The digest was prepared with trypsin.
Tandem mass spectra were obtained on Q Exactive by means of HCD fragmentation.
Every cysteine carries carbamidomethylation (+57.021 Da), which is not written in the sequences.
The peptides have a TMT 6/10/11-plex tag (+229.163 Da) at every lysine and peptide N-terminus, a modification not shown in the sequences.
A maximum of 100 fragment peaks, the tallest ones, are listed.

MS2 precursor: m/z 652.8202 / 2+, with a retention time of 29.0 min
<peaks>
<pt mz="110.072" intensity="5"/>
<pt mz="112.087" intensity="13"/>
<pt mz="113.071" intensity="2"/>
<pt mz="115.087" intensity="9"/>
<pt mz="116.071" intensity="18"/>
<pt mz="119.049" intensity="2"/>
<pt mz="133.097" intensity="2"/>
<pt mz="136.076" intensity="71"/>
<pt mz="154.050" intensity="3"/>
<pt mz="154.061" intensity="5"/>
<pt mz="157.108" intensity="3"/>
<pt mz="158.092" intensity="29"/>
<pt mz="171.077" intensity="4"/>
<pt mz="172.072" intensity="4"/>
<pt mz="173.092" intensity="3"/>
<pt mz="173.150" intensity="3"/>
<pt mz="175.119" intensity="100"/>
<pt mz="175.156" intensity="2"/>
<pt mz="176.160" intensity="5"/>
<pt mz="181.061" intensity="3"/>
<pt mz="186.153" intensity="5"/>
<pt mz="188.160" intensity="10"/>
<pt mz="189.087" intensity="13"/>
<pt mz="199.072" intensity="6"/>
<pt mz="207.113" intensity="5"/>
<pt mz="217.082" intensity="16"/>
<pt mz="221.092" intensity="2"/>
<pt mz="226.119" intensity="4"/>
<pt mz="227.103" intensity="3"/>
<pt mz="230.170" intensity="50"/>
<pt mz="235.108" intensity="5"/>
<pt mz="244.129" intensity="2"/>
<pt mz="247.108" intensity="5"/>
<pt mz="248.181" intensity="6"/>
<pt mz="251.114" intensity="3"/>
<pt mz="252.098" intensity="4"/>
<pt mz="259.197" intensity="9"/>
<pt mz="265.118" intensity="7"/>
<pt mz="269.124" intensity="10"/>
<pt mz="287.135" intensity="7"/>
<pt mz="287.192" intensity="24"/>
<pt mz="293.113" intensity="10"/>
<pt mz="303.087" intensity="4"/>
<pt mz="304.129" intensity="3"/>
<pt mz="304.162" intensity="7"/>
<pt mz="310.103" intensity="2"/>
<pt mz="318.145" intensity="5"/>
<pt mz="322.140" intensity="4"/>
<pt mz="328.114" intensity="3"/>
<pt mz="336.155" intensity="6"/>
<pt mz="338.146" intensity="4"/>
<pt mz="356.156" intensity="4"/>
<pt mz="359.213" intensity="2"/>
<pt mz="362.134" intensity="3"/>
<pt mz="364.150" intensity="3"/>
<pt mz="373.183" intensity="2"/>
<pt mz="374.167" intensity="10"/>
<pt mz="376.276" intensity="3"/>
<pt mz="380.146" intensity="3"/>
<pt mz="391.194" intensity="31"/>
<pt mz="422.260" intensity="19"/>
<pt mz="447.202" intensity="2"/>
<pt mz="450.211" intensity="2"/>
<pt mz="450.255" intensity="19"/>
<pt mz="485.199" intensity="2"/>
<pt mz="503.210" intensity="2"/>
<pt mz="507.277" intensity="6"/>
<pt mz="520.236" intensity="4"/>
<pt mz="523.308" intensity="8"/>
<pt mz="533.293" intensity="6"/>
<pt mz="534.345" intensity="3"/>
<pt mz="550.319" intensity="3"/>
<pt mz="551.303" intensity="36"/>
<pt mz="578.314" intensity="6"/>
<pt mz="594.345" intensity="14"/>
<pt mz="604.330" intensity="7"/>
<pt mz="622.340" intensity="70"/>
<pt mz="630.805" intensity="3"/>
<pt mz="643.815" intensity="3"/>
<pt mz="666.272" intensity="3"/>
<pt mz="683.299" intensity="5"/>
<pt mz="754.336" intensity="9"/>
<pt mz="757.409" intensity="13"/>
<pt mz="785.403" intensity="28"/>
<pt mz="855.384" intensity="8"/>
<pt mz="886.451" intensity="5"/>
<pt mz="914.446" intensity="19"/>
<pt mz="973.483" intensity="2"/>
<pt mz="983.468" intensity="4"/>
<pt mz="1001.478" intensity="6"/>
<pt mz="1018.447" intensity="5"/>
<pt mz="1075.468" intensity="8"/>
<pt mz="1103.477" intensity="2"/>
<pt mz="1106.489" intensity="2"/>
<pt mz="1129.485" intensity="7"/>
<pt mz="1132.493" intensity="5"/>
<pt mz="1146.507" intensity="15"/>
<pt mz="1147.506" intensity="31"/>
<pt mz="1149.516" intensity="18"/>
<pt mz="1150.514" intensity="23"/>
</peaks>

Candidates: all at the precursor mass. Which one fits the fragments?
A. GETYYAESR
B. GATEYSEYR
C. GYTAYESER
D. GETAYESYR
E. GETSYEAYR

C
Matched b and y ions: 5 for A, 3 for B, 15 for C, 3 for D and 3 for E.

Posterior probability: 0.99
Assigned peaks:
- R-NH3 immonium, 112.087
- Y immonium, 136.076
- y1-H2O+, 157.108
- y1-NH3+, 158.092
- internal TA, 173.092
- y1+, 175.119
- internal ES-CO, 189.087
- internal ES-H2O, 199.072
- internal AY-CO, 207.113
- internal ES, 217.082
- intact tag, 230.170
- internal AY, 235.108
- internal YT-H2O, 247.108
- a1+, 259.197
- internal YT, 265.118
- y2-NH3+, 287.135
- b1+, 287.192
- internal YE, 293.113
- y2+, 304.162
- internal YTA-H2O, 318.145
- internal YTA, 336.155
- internal YES-H2O, 362.134
- internal AYE, 364.150
- y3-H2O+, 373.183
- y3-NH3+, 374.167
- internal YES, 380.146
- y3+, 391.194
- a2+, 422.260
- b2+, 450.255
- y4-NH3+, 503.210
- y4+, 520.236
- a3+, 523.308
- b3-H2O+, 533.293
- b3+, 551.303
- a4+, 594.345
- b4-H2O+, 604.330
- b4+, 622.340
- p-H2O++, 643.815
- y5-NH3+, 666.272
- y5+, 683.299
- y6+, 754.336
- a5+, 757.409
- b5+, 785.403
- y7+, 855.384
- a6+, 886.451
- b6+, 914.446
- a7+, 973.483
- b7-H2O+, 983.468
- b7+, 1001.478
- y8+, 1018.447